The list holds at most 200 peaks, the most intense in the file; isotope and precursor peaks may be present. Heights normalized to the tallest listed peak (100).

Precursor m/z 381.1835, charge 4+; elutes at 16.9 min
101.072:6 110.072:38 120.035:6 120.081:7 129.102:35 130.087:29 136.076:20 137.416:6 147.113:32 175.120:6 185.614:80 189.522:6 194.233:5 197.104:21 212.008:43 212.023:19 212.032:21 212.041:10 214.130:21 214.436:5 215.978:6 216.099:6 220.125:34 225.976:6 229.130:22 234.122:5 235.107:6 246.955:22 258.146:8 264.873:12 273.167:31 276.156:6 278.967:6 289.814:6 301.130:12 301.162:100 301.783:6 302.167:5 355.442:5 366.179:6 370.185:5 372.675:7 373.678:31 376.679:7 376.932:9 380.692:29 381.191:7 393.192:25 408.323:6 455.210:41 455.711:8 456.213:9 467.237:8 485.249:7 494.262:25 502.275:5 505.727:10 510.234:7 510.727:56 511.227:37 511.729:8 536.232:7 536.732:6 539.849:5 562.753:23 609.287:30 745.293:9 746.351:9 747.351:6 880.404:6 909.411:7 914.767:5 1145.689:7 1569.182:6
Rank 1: GRSPSQYHDFAEK
Reliability: 99%
Molecular formula: C66H96N20O22 | Precursor error: +2.7 ppm | Intensity explained: 59% | Bonds covered: 10 of 12 | Protein match: Transcription factor 20 (TCF20, Q9UGU0) | Protein positions: 1003-1015 | Protein's organism: Homo sapiens | Order not shown by the fragments: G1-R2, F10-A11
Assigned peaks: 101.07 imm. Q; 110.07 imm. H; 120.08 imm. F; 129.10 y1-18; 130.09 y1-17; 136.08 imm. Y; 147.11 y1; 197.10 b2-17; 214.13 b2; 216.10 internal-SQ; 234.12 b5-18^2; 258.15 y2-18; 273.17 a3; 276.16 y2; 301.13 internal-YH; 301.16 b3; 302.17 b3 13C; 373.68 y6^2; 376.68 parent-18^4; 376.93 parent-18^4 13C; 455.21 y7^2; 455.71 y7^2 13C; 467.24 b5-18; 485.25 b5; 494.26 y4; 505.73 b9-18^2; 510.23 y8-18^2; 510.73 y8-17^2; 511.23 y8-17^2 13C; 511.73 y8-17^2 13C2; 562.75 y9^2; 609.29 y5; 746.35 y6; 747.35 y6 13C; 909.41 y7

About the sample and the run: Taxonomy: Homo sapiens. The sample: strain: U2OS; material: cells; method: Q Exactive HF; fraction: F2. The peptides result from digestion with trypsin. The peptide ions were fragmented by HCD.